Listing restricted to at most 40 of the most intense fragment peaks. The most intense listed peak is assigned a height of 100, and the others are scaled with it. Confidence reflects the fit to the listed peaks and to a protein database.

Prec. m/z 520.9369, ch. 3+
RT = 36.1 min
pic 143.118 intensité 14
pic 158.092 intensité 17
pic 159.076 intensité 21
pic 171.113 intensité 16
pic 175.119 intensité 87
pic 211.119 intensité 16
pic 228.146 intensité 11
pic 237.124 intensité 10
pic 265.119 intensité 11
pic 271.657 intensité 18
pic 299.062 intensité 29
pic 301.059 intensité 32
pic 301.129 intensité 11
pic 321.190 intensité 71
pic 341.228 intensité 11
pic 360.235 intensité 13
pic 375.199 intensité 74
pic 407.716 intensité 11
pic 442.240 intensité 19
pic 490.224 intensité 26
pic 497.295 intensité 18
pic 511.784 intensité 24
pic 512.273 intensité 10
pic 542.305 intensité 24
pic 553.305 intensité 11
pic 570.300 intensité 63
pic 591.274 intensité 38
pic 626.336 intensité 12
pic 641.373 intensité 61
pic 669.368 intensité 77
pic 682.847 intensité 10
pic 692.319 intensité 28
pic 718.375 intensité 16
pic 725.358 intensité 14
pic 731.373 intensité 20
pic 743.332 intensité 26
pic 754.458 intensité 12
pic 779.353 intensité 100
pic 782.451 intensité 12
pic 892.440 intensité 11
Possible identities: {"VADRQVISTTDAER": "99%"}
Chemical formula: C63H109N21O25
Theoretical neutral mass: 1559.7903 Da
Precursor error: -0.9 ppm
Matched intensity: 63%
Bonds covered: 11 of 13
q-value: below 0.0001
Order taken from the database: D3-R4, A12-E13
Assigned peaks:
pic 143.118 intensité 14 [a2+]
pic 158.092 intensité 17 [y1-NH3+]
pic 159.076 intensité 21 [unknown]
pic 171.113 intensité 16 [b2+]
pic 175.119 intensité 87 [y1+]
pic 211.119 intensité 16 [unknown]
pic 228.146 intensité 11 [unknown]
pic 237.124 intensité 10 [unknown]
pic 265.119 intensité 11 [unknown]
pic 271.657 intensité 18 [unknown]
pic 299.062 intensité 29 [unknown]
pic 301.059 intensité 32 [unknown]
pic 301.129 intensité 11 [unknown]
pic 321.190 intensité 71 [unknown]
pic 341.228 intensité 11 [unknown]
pic 360.235 intensité 13 [unknown]
pic 375.199 intensité 74 [y3+]
pic 407.716 intensité 11 [unknown]
pic 442.240 intensité 19 [b4+]
pic 490.224 intensité 26 [y4+]
pic 497.295 intensité 18 [unknown]
pic 511.784 intensité 24 [unknown]
pic 512.273 intensité 10 [unknown]
pic 542.305 intensité 24 [a5+]
pic 553.305 intensité 11 [unknown]
pic 570.300 intensité 63 [b5+]
pic 591.274 intensité 38 [y5+]
pic 626.336 intensité 12 [unknown]
pic 641.373 intensité 61 [a6+]
pic 669.368 intensité 77 [b6+]
pic 682.847 intensité 10 [unknown]
pic 692.319 intensité 28 [y6+]
pic 718.375 intensité 16 [unknown]
pic 725.358 intensité 14 [unknown]
pic 731.373 intensité 20 [y13++]
pic 743.332 intensité 26 [unknown]
pic 754.458 intensité 12 [a7+]
pic 779.353 intensité 100 [y7+]
pic 782.451 intensité 12 [b7+]
pic 892.440 intensité 11 [y8+]

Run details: Source organism: Equus caballus. The proteins had been digested by trypsin. Fragmentation technique: HCD.